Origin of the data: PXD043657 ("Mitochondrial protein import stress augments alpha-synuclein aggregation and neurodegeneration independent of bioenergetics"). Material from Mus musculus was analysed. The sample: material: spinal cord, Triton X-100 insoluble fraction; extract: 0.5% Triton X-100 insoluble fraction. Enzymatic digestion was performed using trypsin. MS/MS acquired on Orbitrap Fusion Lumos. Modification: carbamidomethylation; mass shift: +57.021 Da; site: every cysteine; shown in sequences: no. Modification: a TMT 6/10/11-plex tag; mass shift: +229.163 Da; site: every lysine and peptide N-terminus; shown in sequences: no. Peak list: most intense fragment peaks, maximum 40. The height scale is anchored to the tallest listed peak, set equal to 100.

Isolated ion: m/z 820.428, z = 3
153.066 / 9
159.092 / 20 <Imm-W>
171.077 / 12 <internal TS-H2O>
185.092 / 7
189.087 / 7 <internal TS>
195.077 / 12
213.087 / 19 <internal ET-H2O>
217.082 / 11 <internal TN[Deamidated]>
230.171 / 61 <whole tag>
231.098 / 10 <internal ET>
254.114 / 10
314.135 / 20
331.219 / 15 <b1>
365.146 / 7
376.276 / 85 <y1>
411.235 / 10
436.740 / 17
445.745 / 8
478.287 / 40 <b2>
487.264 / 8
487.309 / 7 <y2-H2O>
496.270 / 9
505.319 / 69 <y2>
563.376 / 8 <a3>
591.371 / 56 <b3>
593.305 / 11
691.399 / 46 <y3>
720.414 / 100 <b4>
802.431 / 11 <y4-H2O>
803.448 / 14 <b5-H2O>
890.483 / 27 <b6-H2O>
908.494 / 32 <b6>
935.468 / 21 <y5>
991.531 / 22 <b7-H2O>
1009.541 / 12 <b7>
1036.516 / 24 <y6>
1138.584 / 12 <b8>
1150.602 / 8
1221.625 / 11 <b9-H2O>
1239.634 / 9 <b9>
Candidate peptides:
#1 TFLETSTETALTN[Deamidated]EWEK (0.99)
Modifications: deamidation on N13
Calculated mass: 2458.2521 Da
Bond coverage: 13 of 16
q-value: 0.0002
Precursor neutral mass: 2458.262 Da
Residues whose order the peaks leave open: T5-S6, A10-L11, N13-E14